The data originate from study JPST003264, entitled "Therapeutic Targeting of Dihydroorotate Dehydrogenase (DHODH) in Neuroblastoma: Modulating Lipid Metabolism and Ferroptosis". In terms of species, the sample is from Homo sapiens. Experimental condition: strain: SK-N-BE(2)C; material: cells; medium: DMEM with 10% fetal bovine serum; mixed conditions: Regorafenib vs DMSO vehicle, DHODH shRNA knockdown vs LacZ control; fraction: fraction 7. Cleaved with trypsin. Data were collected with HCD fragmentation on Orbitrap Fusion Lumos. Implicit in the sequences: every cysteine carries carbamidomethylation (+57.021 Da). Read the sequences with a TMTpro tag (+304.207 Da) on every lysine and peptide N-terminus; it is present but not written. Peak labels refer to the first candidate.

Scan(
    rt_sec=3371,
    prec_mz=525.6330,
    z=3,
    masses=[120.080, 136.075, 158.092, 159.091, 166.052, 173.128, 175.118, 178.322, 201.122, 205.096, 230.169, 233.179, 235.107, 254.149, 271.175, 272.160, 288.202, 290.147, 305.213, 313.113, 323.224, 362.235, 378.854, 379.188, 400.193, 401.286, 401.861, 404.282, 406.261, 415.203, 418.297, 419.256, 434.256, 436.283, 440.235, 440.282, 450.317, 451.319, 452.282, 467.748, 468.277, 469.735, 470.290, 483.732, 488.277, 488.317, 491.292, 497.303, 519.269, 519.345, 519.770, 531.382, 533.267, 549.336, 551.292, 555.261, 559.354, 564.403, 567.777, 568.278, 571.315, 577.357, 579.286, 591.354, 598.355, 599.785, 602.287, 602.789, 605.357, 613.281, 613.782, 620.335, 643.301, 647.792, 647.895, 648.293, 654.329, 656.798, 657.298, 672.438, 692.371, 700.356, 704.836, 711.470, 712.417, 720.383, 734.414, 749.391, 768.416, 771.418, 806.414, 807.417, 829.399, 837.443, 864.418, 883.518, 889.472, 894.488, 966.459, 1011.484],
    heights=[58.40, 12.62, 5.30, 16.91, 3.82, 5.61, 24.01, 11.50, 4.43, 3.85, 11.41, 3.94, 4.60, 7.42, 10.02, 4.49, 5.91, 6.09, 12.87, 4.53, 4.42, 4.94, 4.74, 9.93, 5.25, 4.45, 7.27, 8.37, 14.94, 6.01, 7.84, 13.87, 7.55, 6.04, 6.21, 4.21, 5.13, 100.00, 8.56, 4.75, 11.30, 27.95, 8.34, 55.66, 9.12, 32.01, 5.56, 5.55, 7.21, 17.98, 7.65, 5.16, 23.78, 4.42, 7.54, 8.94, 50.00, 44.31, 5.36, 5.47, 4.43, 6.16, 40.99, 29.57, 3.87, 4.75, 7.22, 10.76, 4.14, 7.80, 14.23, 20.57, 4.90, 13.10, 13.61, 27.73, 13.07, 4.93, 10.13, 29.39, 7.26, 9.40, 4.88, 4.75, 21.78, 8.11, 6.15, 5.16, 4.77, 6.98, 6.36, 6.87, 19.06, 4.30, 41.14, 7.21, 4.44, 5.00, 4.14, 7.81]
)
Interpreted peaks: {"451.319": "y1", "120.080": "immonium F", "564.403": "y2", "864.418": "b5", "579.286": "b2", "419.256": "b1", "305.213": "whole tag", "1011.484": "b6", "551.292": "a2", "692.371": "b3", "883.518": "y5", "749.391": "b4", "711.470": "y3"}
Candidate peptides:
1) NCIGDFLK	99%
Modifications: only the fixed ones | Molecular formula: C58[13C]14H117N13[15N]4O19S | Monoisotopic mass: 1573.8783 Da | Mass error: -0.7 ppm | Intensity explained: 28% | Protein match: Cullin-associated NEDD8-dissociated protein 1 (CAND1, Q86VP6) | Location: 1006-1013 | Protein's organism: Homo sapiens | Measured neutral mass: 1573.877 Da